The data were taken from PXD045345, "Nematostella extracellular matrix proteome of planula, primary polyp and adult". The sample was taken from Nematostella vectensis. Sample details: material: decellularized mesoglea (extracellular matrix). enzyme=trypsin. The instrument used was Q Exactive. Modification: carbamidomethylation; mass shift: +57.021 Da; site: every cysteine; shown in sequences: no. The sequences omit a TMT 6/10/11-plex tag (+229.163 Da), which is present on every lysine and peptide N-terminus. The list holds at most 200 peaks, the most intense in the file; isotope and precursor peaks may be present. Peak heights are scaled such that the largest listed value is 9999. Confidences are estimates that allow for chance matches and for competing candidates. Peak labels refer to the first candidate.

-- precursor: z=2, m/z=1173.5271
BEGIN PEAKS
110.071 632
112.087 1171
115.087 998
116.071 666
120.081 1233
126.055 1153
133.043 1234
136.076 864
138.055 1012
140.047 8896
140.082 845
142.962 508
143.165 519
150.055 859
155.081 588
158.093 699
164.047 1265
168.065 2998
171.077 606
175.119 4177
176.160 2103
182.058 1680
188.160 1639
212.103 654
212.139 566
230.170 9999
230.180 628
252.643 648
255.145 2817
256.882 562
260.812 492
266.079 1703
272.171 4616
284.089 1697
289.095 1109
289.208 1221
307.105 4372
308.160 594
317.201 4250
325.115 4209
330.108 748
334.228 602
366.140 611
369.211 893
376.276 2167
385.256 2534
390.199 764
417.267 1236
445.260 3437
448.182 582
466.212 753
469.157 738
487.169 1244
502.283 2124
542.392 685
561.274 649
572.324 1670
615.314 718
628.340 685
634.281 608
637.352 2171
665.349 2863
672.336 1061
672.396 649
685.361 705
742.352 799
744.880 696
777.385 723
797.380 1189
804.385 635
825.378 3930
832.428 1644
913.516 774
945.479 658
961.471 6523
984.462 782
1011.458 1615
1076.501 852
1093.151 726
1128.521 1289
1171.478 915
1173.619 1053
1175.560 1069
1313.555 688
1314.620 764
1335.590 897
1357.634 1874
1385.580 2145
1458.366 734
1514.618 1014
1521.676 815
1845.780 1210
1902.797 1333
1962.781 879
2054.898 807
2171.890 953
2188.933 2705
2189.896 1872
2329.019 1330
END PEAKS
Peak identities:
ion	m/z
y1+	175.119
y2+	272.171
y3+	385.256
y5+	628.340
y6+	685.361
y7+	832.428
y8+	961.471
y9+	1076.501
y10+	1175.560
y11+	1335.590
y12+	1521.676
b1+	317.201
b2+	445.260
b3+	502.283
b4+	665.349
b5+	825.378
b6+	1011.458
b7+	1171.478
b9+	1385.580
b10+	1514.618
y1-NH3+	158.093
y2-NH3+	255.145
a1+	289.208
a2+	417.267
a4+	637.352
a5+	797.380
Q(+0.98)FGN internal	448.182
imm. R-NH3	112.087
imm. F	120.081
imm. C(cam)	133.043
imm. Y	136.076
cleaved tag	230.170
Leading candidate: SQGYCWCVDQ(+0.98)FGNEIPR (confidence 99%)
Monoisotopic mass: 2345.0408 Da; Mass error: -0.5 ppm; Intensity explained: 46%; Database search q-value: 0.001; Protein match: Thyroglobulin type-1 domain-containing protein (NEMVEDRAFT_v1g107566, A7S7C0); Observed mass: 2345.040 Da